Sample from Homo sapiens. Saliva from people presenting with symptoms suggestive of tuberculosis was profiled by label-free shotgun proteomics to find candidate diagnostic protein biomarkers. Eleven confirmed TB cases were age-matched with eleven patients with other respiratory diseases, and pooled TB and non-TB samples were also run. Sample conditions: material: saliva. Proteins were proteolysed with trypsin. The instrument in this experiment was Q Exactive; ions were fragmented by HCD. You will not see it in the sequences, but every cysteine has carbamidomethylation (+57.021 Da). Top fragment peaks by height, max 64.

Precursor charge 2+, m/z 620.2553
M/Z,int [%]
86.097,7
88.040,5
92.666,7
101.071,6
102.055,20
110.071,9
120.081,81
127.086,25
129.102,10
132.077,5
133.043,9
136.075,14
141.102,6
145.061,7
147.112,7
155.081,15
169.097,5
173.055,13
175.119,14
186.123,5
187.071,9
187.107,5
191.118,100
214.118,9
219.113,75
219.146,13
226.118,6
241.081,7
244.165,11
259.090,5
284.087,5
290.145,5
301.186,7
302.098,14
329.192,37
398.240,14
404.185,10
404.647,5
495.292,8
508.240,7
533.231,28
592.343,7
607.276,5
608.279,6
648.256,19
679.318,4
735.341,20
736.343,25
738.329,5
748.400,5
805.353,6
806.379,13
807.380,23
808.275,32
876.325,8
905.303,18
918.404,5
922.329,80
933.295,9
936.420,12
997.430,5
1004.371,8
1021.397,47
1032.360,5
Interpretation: AFVNCDENS(+27.99)R, 90%
Modified residues: formylation on S9
Formula: C49H74N16O20S
Backbone bonds with an ion: 8 of 9
Explained peaks:
y1	175.119
y2	290.145
y3	404.185
y4	533.231
y5	648.256
y6++	404.647
y7	922.329
y8	1021.397
b2	219.113
y7-NH3	905.303
y8-NH3	1004.371
a2	191.118
internal VN-CO	186.123
internal VN	214.118
imm(D)	88.040
imm(E)	102.055
imm(F)	120.081
imm(C(cam))	133.043